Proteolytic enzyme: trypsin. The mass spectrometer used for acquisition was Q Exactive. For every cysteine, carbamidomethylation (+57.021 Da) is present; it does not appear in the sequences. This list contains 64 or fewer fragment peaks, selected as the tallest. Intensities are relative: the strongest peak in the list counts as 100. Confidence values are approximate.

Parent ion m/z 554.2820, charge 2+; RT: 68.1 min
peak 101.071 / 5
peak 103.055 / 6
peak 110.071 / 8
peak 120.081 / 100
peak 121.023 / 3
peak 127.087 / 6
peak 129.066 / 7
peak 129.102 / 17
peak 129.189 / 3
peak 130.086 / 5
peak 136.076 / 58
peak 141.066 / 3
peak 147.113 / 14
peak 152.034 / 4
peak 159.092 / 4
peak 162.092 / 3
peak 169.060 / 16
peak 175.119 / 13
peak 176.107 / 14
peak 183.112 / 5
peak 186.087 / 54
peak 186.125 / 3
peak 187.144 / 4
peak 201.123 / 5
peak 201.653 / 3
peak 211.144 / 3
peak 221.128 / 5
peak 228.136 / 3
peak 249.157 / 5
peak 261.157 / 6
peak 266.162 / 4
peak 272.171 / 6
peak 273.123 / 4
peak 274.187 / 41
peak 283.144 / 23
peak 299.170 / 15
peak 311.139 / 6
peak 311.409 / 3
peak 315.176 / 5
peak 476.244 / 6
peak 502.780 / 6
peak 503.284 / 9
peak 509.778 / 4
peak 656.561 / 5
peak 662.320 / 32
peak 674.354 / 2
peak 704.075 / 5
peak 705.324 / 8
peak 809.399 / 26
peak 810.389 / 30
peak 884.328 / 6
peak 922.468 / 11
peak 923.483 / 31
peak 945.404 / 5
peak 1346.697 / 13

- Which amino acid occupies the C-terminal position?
  R, that is, arginine.

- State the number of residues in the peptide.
  Length: 9 residues.

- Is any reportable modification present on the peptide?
  Modifications to report: none.

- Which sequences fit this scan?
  {"GQLFWSDVR": "99%"}

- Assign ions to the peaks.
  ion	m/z
Q immonium	101.071
F immonium	120.081
W immonium	159.092
b2-NH3	169.060
y1	175.119
b2	186.087
internal LF	261.157
y2	274.187
b3	299.170
y4	476.244
y5	662.320
y6	809.399
y7	922.468

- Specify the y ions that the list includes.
  y1, y2, y4, y5, y6 and y7.

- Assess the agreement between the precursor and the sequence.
  The calculated m/z comes out at 554.2827, for an error of -1.3 ppm.

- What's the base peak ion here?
  The m/z 120.081 peak is F immonium, meaning the immonium ion of phenylalanine.